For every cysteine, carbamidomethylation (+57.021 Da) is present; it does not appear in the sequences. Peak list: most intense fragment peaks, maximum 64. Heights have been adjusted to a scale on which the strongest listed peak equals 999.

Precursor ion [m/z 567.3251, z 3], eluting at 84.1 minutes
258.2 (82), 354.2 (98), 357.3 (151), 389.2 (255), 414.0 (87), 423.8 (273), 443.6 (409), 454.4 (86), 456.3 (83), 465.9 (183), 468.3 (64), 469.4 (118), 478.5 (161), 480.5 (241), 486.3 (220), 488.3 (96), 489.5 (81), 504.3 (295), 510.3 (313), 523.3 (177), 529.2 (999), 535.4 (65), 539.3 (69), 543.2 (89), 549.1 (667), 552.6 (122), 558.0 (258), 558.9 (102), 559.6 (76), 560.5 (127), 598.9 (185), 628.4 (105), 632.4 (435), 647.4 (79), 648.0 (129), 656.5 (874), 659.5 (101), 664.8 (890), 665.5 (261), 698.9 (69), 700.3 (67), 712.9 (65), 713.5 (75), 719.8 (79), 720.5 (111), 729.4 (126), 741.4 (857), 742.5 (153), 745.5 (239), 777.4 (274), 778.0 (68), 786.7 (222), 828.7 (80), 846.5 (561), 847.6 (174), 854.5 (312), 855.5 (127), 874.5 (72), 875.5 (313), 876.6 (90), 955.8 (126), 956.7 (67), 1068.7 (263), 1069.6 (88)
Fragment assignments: 389.2: y3+, 504.3: y4+, 632.4: y5+, 745.5: y6+, 846.5: y7+, 423.8: y7++, 480.5: y8++, 510.3: y13+++, 529.2: y14+++, 628.4: b6+, 741.4: b7+, 854.5: b8+, 478.5: b9++, 1068.7: b10+, 598.9: b11++, 656.5: b12++, 712.9: b13++, 777.4: b14++, 258.2: y2-H2O+, 486.3: y4-H2O+, 469.4: b9-H2O++, 647.4: b12-H2O++, 742.5: b7+ isotope, 847.6: y7+ isotope, 855.5: b8+ isotope, 1069.6: b10+ isotope
Possible peptides:
1. DGRLEGLITIKDIEK, probability 0.99
Formula: C74H130N20O25
Calculated mass: 1698.9516 Da
Mass error: +1.1 ppm
Bond coverage: 11 of 14
Measured neutral mass: 1698.953 Da

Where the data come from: The sample was obtained from Staphylococcus aureus subsp. aureus str. Newman. Conditions of this sample: strain: Newman; material: cells; medium: chemically defined medium without methionine; treatment: methionine addition after methionine deprivation; dose: 10 mM methionine; time: 240 min after methionine addition; method: Orbitrap Elite, label-free. Digested with trypsin. Fragmented using CID. Fragment masses are of low resolution, good to about 0.5 m/z.